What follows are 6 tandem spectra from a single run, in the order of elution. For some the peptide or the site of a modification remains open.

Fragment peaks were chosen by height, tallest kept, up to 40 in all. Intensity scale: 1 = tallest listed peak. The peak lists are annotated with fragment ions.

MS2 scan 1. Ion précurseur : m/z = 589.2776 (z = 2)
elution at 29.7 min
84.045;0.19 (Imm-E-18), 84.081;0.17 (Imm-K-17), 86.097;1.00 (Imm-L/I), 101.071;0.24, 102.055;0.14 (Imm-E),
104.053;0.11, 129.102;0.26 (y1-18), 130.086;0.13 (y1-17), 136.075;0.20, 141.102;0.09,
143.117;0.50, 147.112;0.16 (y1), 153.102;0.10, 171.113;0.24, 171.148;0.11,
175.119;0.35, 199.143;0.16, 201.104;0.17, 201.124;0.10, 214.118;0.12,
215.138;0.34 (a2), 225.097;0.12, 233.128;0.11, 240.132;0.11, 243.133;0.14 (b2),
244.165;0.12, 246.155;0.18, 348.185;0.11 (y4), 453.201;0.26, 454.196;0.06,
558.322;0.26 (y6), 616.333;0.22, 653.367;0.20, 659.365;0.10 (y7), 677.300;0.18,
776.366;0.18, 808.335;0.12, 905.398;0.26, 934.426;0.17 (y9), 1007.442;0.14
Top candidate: LEDC(+57.02)TPLSGGK selected as M+1 (0.90)
Taxon: Phaeocystis antarctica

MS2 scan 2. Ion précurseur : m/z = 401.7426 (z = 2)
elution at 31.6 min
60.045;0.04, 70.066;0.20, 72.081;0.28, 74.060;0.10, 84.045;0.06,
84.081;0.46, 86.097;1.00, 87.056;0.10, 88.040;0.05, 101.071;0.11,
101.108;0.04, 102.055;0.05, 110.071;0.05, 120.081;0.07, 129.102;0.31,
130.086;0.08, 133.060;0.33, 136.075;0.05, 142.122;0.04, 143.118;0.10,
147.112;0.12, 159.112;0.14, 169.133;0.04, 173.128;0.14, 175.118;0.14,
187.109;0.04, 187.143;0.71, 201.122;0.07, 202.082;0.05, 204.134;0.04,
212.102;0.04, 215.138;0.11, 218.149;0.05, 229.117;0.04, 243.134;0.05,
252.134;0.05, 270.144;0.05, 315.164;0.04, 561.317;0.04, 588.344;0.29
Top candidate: no reliable match

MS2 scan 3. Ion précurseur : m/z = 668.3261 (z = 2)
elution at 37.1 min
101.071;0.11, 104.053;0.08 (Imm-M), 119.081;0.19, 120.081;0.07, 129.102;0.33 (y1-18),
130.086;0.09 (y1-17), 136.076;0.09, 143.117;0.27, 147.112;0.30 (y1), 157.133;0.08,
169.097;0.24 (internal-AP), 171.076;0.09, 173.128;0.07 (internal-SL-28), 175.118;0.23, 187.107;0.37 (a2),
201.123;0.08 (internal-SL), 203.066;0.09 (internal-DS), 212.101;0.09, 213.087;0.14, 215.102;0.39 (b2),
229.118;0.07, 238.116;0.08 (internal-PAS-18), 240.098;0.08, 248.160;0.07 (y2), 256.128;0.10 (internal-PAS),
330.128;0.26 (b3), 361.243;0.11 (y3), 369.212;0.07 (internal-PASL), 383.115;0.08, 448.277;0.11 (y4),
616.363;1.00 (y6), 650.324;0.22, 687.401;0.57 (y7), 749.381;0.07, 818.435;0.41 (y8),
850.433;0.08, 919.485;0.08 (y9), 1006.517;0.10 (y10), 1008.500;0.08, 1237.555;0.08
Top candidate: VDDSTMAPASLTK (0.99)
Taxon: Phaeocystis antarctica
Termini: one end was not made by the enzyme

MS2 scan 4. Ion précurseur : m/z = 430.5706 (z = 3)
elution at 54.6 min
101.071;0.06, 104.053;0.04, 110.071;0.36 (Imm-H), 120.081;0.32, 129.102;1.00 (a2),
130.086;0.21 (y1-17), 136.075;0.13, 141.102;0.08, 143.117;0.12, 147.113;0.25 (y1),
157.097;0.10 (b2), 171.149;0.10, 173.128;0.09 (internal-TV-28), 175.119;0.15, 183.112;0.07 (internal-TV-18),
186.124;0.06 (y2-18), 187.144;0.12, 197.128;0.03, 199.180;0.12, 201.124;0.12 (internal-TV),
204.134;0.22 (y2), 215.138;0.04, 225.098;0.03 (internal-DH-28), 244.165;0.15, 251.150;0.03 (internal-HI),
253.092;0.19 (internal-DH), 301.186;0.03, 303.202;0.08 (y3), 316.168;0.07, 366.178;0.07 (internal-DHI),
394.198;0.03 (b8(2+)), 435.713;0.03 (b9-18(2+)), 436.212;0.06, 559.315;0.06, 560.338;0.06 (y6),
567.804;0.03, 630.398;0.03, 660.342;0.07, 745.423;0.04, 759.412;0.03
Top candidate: GVDHIHAGTVVGK (0.99)
Taxon: Phaeocystis antarctica
Termini: one end was not made by the enzyme

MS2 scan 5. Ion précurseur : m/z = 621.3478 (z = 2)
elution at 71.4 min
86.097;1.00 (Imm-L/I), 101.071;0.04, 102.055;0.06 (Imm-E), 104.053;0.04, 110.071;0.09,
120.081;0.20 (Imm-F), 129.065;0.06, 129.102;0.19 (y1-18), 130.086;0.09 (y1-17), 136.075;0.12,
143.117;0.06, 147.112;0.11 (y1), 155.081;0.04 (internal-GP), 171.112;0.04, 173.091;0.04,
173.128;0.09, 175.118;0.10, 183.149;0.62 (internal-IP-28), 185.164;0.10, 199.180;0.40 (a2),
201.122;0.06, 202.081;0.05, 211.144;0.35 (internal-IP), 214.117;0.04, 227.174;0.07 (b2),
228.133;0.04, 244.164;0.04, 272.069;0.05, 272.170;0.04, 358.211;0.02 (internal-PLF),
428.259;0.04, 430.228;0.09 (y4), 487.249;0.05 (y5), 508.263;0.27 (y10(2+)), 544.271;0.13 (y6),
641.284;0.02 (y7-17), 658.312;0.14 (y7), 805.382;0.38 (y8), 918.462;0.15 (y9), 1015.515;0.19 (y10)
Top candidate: LIPLFNGGPGEK (0.99)
Taxon: Phaeocystis antarctica
Termini: one end was not made by the enzyme

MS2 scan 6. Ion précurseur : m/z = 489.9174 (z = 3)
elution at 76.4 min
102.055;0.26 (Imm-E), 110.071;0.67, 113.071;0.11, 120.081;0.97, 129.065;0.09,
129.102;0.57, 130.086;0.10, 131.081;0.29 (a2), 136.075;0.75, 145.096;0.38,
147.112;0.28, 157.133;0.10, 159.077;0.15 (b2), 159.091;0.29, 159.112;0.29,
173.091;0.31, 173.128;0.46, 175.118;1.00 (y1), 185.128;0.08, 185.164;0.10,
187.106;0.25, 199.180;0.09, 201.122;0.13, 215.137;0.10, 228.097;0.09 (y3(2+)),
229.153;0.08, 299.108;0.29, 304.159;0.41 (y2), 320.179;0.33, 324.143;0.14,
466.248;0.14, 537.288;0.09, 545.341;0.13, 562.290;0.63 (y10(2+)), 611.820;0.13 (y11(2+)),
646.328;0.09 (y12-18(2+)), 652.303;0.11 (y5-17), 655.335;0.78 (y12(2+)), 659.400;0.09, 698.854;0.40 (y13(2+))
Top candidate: ASSVAAVVNTLEER and a sodium ion in place of a proton (+21.982 Da), position not fixed by the fragments (0.90)
Taxon: Phaeocystis antarctica

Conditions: Taxonomy: Phaeocystis antarctica. The study examines how the Antarctic haptophyte Phaeocystis antarctica responds to a matrix of iron and vitamin B12 conditions, testing whether it requires B12. Cultures were analysed by label-free shotgun proteomics with proteogenomics, which detected a B12-independent methionine synthase fusion protein (MetE-fusion). The proteins were cleaved with trypsin. Tandem mass spectra were obtained on Q Exactive.